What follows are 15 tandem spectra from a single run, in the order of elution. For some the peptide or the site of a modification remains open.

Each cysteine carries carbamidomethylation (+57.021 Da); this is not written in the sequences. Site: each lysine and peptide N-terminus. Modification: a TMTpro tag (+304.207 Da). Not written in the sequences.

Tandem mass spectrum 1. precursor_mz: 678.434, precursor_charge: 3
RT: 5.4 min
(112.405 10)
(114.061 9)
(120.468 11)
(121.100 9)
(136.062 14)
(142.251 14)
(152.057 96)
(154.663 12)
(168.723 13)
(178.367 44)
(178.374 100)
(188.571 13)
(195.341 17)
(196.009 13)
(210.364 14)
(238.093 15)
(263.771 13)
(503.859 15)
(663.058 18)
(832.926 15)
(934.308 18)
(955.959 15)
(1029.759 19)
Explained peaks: -
Likeliest peptide: unknown

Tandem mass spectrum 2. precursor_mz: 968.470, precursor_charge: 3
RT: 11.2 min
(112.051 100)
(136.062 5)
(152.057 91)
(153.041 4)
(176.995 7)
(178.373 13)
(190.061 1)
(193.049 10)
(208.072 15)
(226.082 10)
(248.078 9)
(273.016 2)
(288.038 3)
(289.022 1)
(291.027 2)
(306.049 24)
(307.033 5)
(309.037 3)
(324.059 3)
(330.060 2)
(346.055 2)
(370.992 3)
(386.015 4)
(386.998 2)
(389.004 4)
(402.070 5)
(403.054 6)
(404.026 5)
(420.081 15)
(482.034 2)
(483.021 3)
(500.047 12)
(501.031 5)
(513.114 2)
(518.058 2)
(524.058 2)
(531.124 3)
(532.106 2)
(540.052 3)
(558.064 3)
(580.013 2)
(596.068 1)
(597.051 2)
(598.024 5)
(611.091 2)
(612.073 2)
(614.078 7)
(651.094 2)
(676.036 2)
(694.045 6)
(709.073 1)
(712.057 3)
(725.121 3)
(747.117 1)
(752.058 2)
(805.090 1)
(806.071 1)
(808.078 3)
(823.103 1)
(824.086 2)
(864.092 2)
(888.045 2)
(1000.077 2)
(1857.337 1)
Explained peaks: -
Likeliest peptide: no peptide assigned

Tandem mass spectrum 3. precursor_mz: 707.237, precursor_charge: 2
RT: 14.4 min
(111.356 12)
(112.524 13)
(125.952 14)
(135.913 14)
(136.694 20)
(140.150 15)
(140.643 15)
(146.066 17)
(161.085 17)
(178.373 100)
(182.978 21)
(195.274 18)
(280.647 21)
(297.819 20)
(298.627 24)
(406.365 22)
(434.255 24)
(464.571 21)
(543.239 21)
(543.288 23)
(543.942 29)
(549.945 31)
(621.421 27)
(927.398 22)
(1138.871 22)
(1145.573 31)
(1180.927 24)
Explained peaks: -
Likeliest peptide: not identified

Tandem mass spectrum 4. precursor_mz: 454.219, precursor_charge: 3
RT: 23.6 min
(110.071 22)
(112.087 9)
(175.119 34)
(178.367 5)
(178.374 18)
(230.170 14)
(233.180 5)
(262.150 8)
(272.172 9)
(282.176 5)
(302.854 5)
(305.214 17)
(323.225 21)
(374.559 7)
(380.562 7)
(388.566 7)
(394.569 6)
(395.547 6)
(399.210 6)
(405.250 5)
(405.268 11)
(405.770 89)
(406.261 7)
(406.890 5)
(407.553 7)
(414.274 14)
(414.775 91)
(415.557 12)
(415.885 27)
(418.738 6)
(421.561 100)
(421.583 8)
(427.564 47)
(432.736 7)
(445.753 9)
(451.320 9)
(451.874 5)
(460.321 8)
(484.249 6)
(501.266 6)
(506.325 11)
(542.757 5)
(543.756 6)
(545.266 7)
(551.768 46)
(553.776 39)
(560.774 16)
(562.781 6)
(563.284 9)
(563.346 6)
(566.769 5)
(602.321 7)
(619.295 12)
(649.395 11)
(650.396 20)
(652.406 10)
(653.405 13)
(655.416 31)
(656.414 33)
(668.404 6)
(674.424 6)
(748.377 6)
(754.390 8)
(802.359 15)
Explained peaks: 175.119: y1 | 262.150: y2 | 399.210: y3 | 619.295: y5 | 802.359: y8-H3PO4 | 432.736: b6-H3PO4(2+) | 501.266: b7-H3PO4(2+) | 421.561: p-H3PO4(3+) | 110.071: Imm-H | 112.087: Imm-R-NH3 | 305.214: tag ion
Likeliest peptide: RGGS(+79.97)GYHSR - 0.80

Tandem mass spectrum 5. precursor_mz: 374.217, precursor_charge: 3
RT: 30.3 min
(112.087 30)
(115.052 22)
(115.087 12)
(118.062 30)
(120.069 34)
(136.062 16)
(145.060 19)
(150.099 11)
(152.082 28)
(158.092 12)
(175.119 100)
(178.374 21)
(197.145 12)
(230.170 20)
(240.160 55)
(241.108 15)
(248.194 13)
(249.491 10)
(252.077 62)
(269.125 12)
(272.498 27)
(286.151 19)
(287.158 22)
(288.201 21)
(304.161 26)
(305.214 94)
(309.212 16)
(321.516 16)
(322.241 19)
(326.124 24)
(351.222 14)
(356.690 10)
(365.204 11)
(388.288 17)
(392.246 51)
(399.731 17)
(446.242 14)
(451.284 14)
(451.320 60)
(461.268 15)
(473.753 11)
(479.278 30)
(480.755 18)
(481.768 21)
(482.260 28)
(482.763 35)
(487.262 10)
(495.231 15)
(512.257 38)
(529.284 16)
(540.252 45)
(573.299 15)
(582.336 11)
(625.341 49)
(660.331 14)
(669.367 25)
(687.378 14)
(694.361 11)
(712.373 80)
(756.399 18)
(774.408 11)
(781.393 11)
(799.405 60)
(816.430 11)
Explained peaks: 175.119: y1 | 365.204: y6(2+) | 392.246: b1 | 479.278: b2 | 158.092: y1-NH3 | 625.341: y5-NH3 | 712.373: y6-NH3 | 356.690: y6-NH3(2+) | 461.268: b2-H2O | 451.284: a2 | 112.087: Imm-R-NH3 | 305.214: tag ion
Likeliest peptide: SSPVRDR - 0.70

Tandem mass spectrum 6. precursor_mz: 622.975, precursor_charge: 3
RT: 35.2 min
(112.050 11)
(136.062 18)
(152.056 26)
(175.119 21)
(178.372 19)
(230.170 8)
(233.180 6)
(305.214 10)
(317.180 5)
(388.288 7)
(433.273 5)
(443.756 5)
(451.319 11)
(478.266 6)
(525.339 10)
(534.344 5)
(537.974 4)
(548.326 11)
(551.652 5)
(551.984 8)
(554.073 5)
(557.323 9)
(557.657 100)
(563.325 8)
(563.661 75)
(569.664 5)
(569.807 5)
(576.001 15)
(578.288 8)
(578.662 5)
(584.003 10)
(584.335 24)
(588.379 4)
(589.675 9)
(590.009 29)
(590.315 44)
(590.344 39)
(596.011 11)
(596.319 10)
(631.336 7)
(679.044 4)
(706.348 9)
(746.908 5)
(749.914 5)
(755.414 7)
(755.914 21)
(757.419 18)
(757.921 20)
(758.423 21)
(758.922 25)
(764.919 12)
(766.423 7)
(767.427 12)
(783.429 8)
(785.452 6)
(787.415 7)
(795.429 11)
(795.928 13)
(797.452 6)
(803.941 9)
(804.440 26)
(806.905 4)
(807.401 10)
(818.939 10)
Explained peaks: 451.319: y1 | 588.379: y2 | 569.807: y6(2+) | 433.273: b1 | 785.452: y4-H3PO4 | 631.336: b3-H3PO4 | 443.756: b5-H3PO4(2+) | 590.315: p-H3PO4(3+) | 305.214: tag ion
Likeliest peptide: QES(+79.97)VRS(+79.97)QHK - 0.65

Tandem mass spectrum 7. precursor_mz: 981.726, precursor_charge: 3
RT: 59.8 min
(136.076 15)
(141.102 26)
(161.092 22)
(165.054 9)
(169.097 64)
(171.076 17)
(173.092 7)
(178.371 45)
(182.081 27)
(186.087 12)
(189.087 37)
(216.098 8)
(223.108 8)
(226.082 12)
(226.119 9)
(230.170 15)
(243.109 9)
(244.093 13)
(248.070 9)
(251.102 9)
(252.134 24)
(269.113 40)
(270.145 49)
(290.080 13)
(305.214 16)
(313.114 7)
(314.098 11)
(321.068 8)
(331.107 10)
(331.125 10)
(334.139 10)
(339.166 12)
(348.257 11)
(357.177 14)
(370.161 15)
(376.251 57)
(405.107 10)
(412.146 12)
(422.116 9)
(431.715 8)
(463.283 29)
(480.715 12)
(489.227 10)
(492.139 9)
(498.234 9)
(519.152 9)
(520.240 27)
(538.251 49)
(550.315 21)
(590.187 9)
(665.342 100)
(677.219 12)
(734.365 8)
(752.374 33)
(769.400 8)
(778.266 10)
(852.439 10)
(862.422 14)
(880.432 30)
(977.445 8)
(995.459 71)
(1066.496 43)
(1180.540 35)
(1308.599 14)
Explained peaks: -
Likeliest peptide: none found

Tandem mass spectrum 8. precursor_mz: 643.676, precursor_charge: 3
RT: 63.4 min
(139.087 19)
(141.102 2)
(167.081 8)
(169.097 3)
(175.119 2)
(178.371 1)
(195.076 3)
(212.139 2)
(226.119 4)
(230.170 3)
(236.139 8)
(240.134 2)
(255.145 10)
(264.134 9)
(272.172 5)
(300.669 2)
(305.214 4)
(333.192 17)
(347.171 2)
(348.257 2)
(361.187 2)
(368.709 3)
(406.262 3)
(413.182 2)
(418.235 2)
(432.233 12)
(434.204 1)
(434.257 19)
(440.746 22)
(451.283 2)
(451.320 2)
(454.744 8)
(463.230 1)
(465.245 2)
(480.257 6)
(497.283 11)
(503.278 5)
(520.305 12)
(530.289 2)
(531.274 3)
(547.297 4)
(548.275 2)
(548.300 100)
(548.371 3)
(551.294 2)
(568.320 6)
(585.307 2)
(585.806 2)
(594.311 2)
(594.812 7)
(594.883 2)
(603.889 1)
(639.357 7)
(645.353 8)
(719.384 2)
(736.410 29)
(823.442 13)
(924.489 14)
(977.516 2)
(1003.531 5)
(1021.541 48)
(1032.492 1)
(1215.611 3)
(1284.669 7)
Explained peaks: -
Likeliest peptide: unassigned

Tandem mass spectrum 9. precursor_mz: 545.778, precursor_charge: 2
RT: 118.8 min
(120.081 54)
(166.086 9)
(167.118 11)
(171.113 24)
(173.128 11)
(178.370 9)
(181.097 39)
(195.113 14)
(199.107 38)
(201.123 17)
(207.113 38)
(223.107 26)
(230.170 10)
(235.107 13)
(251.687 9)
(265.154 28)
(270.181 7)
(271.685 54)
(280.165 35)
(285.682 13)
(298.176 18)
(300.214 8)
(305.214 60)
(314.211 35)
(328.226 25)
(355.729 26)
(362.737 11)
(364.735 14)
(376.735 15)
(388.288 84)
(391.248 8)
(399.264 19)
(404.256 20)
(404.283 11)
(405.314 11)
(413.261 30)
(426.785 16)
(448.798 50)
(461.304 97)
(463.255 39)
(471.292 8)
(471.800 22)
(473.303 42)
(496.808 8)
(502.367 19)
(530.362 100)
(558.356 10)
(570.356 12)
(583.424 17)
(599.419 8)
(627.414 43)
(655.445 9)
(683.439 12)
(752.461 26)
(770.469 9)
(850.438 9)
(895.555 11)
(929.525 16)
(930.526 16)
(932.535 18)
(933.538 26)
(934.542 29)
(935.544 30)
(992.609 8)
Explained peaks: -
Likeliest peptide: no reliable match

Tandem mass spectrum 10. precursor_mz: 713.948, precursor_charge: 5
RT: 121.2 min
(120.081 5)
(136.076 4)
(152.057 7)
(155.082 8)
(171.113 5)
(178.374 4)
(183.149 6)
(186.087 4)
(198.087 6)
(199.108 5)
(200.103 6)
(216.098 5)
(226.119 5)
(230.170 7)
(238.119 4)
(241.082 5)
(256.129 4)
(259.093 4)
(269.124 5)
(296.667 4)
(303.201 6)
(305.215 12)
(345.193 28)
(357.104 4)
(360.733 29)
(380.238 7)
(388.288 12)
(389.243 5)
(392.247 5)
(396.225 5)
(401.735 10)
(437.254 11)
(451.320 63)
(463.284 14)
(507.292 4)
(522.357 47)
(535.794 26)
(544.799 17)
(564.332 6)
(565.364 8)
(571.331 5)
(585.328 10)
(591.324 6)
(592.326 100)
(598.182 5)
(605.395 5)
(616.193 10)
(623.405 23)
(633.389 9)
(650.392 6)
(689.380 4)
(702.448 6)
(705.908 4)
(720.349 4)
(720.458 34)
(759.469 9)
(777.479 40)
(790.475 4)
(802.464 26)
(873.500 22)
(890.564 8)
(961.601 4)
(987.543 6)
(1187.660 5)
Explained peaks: -
Likeliest peptide: no confident match

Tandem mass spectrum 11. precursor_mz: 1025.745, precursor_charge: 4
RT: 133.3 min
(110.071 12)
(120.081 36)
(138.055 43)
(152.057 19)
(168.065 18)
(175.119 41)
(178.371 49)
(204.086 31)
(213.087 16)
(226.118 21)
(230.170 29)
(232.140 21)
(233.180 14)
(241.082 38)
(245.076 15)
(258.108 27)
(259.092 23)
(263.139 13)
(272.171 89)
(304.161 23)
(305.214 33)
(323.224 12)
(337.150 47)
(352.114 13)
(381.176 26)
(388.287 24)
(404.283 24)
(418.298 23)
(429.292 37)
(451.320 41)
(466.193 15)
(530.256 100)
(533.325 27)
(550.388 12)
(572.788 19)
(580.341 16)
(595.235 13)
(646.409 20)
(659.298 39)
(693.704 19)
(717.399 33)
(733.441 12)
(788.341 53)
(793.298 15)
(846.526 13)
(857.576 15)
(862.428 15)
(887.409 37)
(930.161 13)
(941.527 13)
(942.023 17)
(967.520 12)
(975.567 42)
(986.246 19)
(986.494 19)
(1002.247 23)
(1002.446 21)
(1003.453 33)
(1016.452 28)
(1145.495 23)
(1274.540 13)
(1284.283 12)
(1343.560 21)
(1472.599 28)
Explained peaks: 175.119: y1 | 717.399: y6 | 418.298: b1 | 533.325: b2 | 733.441: b4 | 846.526: b5 | 941.527: y8-NH3 | 120.081: Imm-F | 305.214: tag ion
Likeliest peptide: LDSLLGQCMYFGLS(+79.97)FS(+79.97)RVGADFRGQLAPVFQR - 0.35; or LDSLLGQCMY(+79.97)FGLS(+79.97)FSRVGADFRGQLAPVFQR - 0.10; or LDSLLGQCMY(+79.97)FGLSFS(+79.97)RVGADFRGQLAPVFQR - 0.10
The site of the modification is ambiguous.

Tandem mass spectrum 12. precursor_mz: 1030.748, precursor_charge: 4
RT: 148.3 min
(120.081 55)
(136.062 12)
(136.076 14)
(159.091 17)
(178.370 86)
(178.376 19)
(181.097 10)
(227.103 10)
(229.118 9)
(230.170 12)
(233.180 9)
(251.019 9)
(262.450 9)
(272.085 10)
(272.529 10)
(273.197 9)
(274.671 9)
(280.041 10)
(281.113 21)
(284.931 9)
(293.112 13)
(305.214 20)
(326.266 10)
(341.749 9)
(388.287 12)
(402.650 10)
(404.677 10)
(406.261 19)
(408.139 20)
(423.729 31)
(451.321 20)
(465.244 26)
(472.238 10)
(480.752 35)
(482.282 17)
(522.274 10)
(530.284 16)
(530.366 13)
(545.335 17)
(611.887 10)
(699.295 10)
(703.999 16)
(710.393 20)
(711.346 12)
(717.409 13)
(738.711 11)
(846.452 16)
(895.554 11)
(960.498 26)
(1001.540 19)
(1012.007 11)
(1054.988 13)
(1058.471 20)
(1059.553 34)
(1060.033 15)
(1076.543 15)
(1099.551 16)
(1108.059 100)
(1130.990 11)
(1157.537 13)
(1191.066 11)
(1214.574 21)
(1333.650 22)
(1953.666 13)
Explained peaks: 482.282: y4 | 710.393: y6 | 1214.574: y10 | 1108.059: y16(2+) | 406.261: b1 | 1058.471: b6 | 1157.537: b7 | 1099.551: y16-NH3(2+) | 717.409: b4-H3PO4 | 846.452: b5-H3PO4 | 960.498: b6-H3PO4 | 408.139: int(YED) | 1001.540: int(PPMKEN) | 136.076: Imm-Y | 305.214: tag ion
Likeliest peptide: TLS(+79.97)EENVYEDILDPPMKENPYEDVELHGR - 0.90
Monoisotopic mass: 4118.9681 Da

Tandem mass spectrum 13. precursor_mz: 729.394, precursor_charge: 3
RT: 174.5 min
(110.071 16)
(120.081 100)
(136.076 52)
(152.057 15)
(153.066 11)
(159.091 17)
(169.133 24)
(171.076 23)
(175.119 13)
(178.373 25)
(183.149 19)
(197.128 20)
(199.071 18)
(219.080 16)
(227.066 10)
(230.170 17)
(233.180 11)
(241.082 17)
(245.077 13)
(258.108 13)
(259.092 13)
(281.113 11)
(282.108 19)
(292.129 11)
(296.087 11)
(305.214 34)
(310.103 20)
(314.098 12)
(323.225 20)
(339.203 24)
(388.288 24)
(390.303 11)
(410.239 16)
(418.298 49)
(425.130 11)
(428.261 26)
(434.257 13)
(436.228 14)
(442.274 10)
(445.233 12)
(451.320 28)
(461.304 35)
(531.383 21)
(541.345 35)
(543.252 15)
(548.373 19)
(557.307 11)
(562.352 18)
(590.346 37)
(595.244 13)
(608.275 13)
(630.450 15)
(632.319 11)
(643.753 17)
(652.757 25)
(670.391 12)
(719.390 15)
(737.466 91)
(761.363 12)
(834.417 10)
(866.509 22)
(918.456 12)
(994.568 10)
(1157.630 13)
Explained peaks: -
Likeliest peptide: no reliable match

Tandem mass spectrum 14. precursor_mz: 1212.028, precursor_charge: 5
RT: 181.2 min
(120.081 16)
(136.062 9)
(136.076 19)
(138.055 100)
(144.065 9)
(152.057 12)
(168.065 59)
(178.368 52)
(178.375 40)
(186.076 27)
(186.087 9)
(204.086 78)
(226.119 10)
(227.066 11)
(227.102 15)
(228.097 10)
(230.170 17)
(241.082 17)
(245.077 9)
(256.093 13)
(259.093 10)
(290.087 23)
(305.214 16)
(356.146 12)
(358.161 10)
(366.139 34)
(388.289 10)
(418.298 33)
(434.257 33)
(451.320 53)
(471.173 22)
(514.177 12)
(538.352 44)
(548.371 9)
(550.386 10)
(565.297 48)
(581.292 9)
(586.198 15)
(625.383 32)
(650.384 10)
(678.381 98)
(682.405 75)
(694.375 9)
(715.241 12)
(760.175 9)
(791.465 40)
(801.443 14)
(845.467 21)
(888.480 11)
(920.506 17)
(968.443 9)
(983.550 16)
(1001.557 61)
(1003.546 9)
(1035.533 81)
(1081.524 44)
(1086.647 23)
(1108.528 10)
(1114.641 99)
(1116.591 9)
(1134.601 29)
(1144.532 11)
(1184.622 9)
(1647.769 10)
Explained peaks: -
Likeliest peptide: unassigned

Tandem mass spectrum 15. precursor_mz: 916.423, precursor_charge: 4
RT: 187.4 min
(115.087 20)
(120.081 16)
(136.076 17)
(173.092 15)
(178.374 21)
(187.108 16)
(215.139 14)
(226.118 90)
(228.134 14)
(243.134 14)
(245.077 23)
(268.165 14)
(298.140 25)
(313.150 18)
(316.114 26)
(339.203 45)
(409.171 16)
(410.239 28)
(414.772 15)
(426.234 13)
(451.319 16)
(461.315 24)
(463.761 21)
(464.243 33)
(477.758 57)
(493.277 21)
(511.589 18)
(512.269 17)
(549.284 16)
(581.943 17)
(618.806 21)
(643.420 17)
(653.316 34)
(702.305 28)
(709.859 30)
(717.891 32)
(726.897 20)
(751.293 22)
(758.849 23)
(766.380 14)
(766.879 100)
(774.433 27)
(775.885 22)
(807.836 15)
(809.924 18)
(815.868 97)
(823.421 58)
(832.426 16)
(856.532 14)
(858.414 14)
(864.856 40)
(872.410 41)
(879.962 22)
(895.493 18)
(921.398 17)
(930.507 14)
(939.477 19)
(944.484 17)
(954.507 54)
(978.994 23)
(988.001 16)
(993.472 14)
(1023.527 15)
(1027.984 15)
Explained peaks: -
Likeliest peptide: no reliable match

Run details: The sample was obtained from Mus musculus. Sample details: material: pancreas tissue; extract: phosphopeptide enrichment (Fe-NTA). Enzyme used for proteolysis: trypsin. Setup: Orbitrap Fusion Lumos, HCD.